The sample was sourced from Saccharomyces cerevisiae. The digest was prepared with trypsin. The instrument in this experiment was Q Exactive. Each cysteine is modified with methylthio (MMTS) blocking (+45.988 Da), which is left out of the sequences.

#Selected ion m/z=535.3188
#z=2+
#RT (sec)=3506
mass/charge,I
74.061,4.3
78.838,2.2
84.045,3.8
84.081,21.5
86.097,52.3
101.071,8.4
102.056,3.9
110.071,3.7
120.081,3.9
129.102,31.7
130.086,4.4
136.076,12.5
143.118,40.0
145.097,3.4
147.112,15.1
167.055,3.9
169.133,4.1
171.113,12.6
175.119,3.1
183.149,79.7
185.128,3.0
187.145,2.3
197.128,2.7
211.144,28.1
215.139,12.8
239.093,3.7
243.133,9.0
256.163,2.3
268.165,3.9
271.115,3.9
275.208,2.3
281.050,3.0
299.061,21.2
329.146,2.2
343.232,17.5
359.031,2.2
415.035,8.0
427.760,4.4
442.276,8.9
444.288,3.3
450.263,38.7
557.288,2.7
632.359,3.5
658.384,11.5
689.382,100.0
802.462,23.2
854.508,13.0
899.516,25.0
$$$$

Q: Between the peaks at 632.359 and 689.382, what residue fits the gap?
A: The gap amounts to 57.023; the matching residue is glycine (G) at residue mass 57.021.

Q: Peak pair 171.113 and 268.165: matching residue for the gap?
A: Taking the difference yields 97.052, in agreement with proline (P), residue mass 97.053.

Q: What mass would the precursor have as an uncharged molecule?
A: Neutral mass = 2 × (m/z − 1.00728) = 1068.623 Da.

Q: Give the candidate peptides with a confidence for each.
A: AVPIGSTTPVK 99%

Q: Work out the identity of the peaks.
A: immonium T (74.061), immonium K-NH3 (84.081), immonium L/I (86.097), y1-H2O+ (129.102), y1-NH3+ (130.086), a2+ (143.118), y1+ (147.112), VP-CO internal (169.133), b2+ (171.113), PI-CO internal (183.149), VP internal (197.128), PI internal (211.144), b3+ (268.165), y3+ (343.232), y9++ (450.263), PIGSTT internal (557.288), y6+ (632.359), y7+ (689.382), y8+ (802.462), y9+ (899.516)

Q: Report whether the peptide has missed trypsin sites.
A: Missed cleavages: none.

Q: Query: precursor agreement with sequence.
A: The calculated m/z is 535.3162, so the error is +4.8 ppm.

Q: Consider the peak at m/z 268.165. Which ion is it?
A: Identity of m/z 268.165: b3+ - the first 3 residues (AVP), charge 1+.

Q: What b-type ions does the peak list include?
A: b2 and b3.